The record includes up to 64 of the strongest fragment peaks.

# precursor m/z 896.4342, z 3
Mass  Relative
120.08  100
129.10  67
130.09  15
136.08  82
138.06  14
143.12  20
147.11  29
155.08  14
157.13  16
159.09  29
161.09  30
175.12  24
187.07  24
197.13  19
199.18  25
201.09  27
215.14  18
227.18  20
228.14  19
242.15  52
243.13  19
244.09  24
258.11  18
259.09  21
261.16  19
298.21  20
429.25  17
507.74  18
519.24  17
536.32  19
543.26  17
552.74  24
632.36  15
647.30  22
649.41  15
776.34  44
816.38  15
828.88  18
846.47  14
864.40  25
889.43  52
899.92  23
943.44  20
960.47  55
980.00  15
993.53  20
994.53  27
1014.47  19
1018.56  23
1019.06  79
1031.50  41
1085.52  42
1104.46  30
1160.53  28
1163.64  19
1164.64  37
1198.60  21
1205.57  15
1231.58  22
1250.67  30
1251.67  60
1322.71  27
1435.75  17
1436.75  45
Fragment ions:
| m/z | ion |
|---|---|
| 147.11 | y1 |
| 261.16 | y2 |
| 519.24 | y4 |
| 647.30 | y5 |
| 776.34 | y6 |
| 889.43 | y7 |
| 960.47 | y8 |
| 1031.50 | y9 |
| 1231.58 | y11 |
| 201.09 | b2 |
| 943.44 | b8 |
| 1014.47 | b9 |
| 507.74 | b9^2 |
| 1085.52 | b10 |
| 543.26 | b10^2 |
| 1198.60 | b11 |
| 828.88 | b15^2 |
| 864.40 | b16^2 |
| 899.92 | b17^2 |
| 129.10 | y1-H2O |
| 130.09 | y1-NH3 |
Rank 1: EAEKDELQAALEEAEAALEQEENK [firm]
Calculated monoisotopic mass: 2686.2457 Da
Error: +13.0 ppm
Cleavages seen: 14 of 23
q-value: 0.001
Measured neutral mass: 2686.281 Da
Specificity: one end was not made by the enzyme
Order taken from the database: E1-A2, E3-Q8, A14-E15

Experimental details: The sample is from Bombyx mori. The sample: extract: HILIC glycopeptide enrichment, trypsin in-solution digest. Enzyme used for proteolysis: trypsin. Instrument used: Q Exactive HF. Fragmentation used: HCD.